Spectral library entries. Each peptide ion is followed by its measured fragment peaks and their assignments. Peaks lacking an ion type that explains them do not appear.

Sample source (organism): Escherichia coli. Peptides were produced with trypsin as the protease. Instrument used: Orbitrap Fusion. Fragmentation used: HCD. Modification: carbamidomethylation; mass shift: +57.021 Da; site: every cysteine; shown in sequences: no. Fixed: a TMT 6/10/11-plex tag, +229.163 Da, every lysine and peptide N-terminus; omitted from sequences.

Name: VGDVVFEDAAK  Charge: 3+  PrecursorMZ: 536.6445
    MZ: 699.43 ab: 1.00 ion: b5
    MZ: 600.36 ab: 0.87 ion: b4
    MZ: 501.29 ab: 0.72 ion: b3
    MZ: 447.32 ab: 0.65 ion: y2
    MZ: 120.08 ab: 0.60 ion: immonium F
    MZ: 376.28 ab: 0.55 ion: y1
    MZ: 633.38 ab: 0.38 ion: y4
    MZ: 518.36 ab: 0.35 ion: y3
    MZ: 762.42 ab: 0.16 ion: y5
    MZ: 846.50 ab: 0.16 ion: b6
    MZ: 671.43 ab: 0.15 ion: a5
    MZ: 572.37 ab: 0.07 ion: a4
    MZ: 744.41 ab: 0.07 ion: y5-H2O
    MZ: 909.49 ab: 0.06 ion: y6
    MZ: 818.50 ab: 0.05 ion: a6
    MZ: 329.24 ab: 0.05 ion: b1
    MZ: 1090.57 ab: 0.05 ion: b8
    MZ: 245.08 ab: 0.04 ion: internal ED
    MZ: 159.08 ab: 0.04 ion: internal DA-CO
    MZ: 301.25 ab: 0.03 ion: a1
    MZ: 386.27 ab: 0.02 ion: b2
    MZ: 975.54 ab: 0.02 ion: b7
    MZ: 615.37 ab: 0.02 ion: y4-H2O
    MZ: 187.07 ab: 0.02 ion: internal DA
Conf.: very strong, 99%

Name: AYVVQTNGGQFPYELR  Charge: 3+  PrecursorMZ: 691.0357
    MZ: 563.34 ab: 1.00 ion: b3
    MZ: 662.41 ab: 0.59 ion: b4
    MZ: 677.36 ab: 0.59 ion: y5
    MZ: 175.12 ab: 0.43 ion: y1
    MZ: 288.20 ab: 0.28 ion: y2
    MZ: 824.43 ab: 0.24 ion: y6
    MZ: 790.47 ab: 0.21 ion: b5
    MZ: 120.08 ab: 0.20 ion: immonium F
    MZ: 1066.53 ab: 0.19 ion: y9
    MZ: 580.31 ab: 0.12 ion: y4
    MZ: 339.18 ab: 0.11 ion: y5^2
    MZ: 136.08 ab: 0.11 ion: immonium Y
    MZ: 535.35 ab: 0.11 ion: a3
    MZ: 1009.51 ab: 0.11 ion: y8
    MZ: 158.09 ab: 0.10 ion: y1-NH3
Conf.: very strong, 99%

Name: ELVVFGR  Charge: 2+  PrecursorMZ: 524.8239
    MZ: 571.37 ab: 1.00 ion: b3
    MZ: 670.44 ab: 0.82 ion: b4
    MZ: 175.12 ab: 0.53 ion: y1
    MZ: 472.30 ab: 0.50 ion: b2
    MZ: 120.08 ab: 0.49 ion: immonium F
    MZ: 690.43 ab: 0.42 ion: y6
    MZ: 359.22 ab: 0.40 ion: b1
    MZ: 362.18 ab: 0.24 ion: y3-NH3
    MZ: 215.11 ab: 0.24 ion: y2-NH3
    MZ: 158.09 ab: 0.22 ion: y1-NH3
    MZ: 331.22 ab: 0.18 ion: a1
    MZ: 577.34 ab: 0.18 ion: y5
    MZ: 817.51 ab: 0.16 ion: b5
    MZ: 560.31 ab: 0.16 ion: y5-NH3
    MZ: 478.28 ab: 0.15 ion: y4
    MZ: 874.53 ab: 0.11 ion: b6
    MZ: 379.21 ab: 0.11 ion: y3
    MZ: 515.82 ab: 0.11 ion: prec-H2O^2
    MZ: 543.38 ab: 0.10 ion: a3
    MZ: 444.31 ab: 0.08 ion: a2
    MZ: 232.14 ab: 0.07 ion: y2
    MZ: 461.25 ab: 0.07 ion: y4-NH3
    MZ: 112.09 ab: 0.07 ion: immonium R-NH3
    MZ: 205.10 ab: 0.05 ion: internal FG
    MZ: 213.16 ab: 0.04 ion: internal LV
    MZ: 789.51 ab: 0.04 ion: a5
Conf.: very strong, 99%

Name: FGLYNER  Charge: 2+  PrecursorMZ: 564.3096
    MZ: 547.35 ab: 1.00 ion: b3
    MZ: 175.12 ab: 0.98 ion: y1
    MZ: 710.41 ab: 0.55 ion: b4
    MZ: 824.46 ab: 0.48 ion: b5
    MZ: 136.08 ab: 0.47 ion: immonium Y
    MZ: 751.37 ab: 0.46 ion: y6
    MZ: 434.27 ab: 0.38 ion: b2
    MZ: 519.36 ab: 0.30 ion: a3
    MZ: 953.50 ab: 0.26 ion: b6
    MZ: 377.24 ab: 0.23 ion: b1
    MZ: 401.18 ab: 0.17 ion: y3-NH3
    MZ: 925.50 ab: 0.17 ion: a6
    MZ: 682.42 ab: 0.16 ion: a4
    MZ: 349.25 ab: 0.16 ion: a1
    MZ: 158.09 ab: 0.15 ion: y1-NH3
    MZ: 581.27 ab: 0.11 ion: y4
    MZ: 278.11 ab: 0.09 ion: internal YN
    MZ: 287.13 ab: 0.09 ion: y2-NH3
    MZ: 304.16 ab: 0.09 ion: y2
    MZ: 796.46 ab: 0.08 ion: a5
    MZ: 244.09 ab: 0.07 ion: internal NE
    MZ: 555.30 ab: 0.07 ion: prec-H2O^2
    MZ: 418.20 ab: 0.07 ion: y3
    MZ: 120.08 ab: 0.06 ion: immonium F
    MZ: 112.09 ab: 0.06 ion: immonium R-NH3
    MZ: 694.35 ab: 0.06 ion: y5
    MZ: 555.80 ab: 0.05 ion: prec-NH3^2
    MZ: 407.16 ab: 0.04 ion: internal YNE
Conf.: very strong, 99%

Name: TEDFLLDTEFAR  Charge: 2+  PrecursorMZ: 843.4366
    MZ: 623.31 ab: 1.00 ion: y5
    MZ: 575.29 ab: 0.69 ion: b3
    MZ: 835.45 ab: 0.55 ion: b5
    MZ: 175.12 ab: 0.50 ion: y1
    MZ: 1063.55 ab: 0.49 ion: b7
    MZ: 1111.58 ab: 0.45 ion: y9
    MZ: 722.36 ab: 0.31 ion: b4
    MZ: 393.22 ab: 0.25 ion: y3
    MZ: 331.22 ab: 0.24 ion: b1
    MZ: 948.53 ab: 0.21 ion: b6
    MZ: 1293.65 ab: 0.20 ion: b9
    MZ: 120.08 ab: 0.20 ion: immonium F
    MZ: 460.27 ab: 0.18 ion: b2
    MZ: 1226.60 ab: 0.15 ion: y10
    MZ: 158.09 ab: 0.11 ion: y1-NH3
    MZ: 1355.65 ab: 0.11 ion: y11
    MZ: 376.20 ab: 0.11 ion: y3-NH3
    MZ: 303.23 ab: 0.10 ion: a1
    MZ: 738.34 ab: 0.09 ion: y6
    MZ: 1146.59 ab: 0.09 ion: b8-H2O
    MZ: 834.43 ab: 0.09 ion: prec-H2O^2
    MZ: 432.27 ab: 0.08 ion: a2
    MZ: 964.51 ab: 0.08 ion: y8
    MZ: 246.16 ab: 0.08 ion: y2
    MZ: 851.42 ab: 0.08 ion: y7
    MZ: 1511.73 ab: 0.07 ion: b11
    MZ: 231.10 ab: 0.07 ion: internal TE
Conf.: very strong, 99%